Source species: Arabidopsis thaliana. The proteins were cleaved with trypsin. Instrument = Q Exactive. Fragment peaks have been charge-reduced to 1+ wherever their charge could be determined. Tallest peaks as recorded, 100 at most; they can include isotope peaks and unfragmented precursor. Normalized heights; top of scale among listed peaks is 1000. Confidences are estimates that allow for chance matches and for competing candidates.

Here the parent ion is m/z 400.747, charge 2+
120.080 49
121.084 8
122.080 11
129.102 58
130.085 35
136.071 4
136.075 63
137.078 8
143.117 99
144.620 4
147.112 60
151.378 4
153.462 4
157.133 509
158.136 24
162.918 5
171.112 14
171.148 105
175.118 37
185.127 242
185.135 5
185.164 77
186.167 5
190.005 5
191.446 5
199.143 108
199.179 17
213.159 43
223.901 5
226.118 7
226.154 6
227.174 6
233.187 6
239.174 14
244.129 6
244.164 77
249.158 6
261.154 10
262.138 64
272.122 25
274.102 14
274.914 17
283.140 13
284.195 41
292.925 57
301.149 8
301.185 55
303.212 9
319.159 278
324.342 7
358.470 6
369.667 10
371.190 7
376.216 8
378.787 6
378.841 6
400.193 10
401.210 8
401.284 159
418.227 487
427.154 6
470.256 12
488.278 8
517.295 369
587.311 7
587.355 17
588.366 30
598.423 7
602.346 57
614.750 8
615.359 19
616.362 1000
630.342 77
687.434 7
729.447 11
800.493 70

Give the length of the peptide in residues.
8 residues in total.

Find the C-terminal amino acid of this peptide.
Lysine, K.

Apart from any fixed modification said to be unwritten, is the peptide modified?
Negative.

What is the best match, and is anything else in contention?
AIVVVGDK (firm)

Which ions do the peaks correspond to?
- y1, 147.11
- y2, 262.14
- y3, 319.16
- y4, 418.23
- y5, 517.30
- y6, 616.36
- y7, 729.45
- b2, 185.13
- b3, 284.20
- y1-H2O, 129.10
- y1-NH3, 130.09
- y2-H2O, 244.13
- y3-H2O, 301.15
- a2, 157.13
- VV-CO internal, 171.15
- IV-CO internal, 185.16
- VV internal, 199.14
- IV internal, 213.16
- VGD internal, 272.12
- VVGD internal, 371.19
- a2 isotope, 158.14
- IV-CO internal isotope, 186.17

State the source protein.
Small ribosomal subunit protein uS5c (rps5, P93014), residues 171 to 178 (not unique: other genes encoding it, 2).

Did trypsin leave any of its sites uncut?
Count: 0.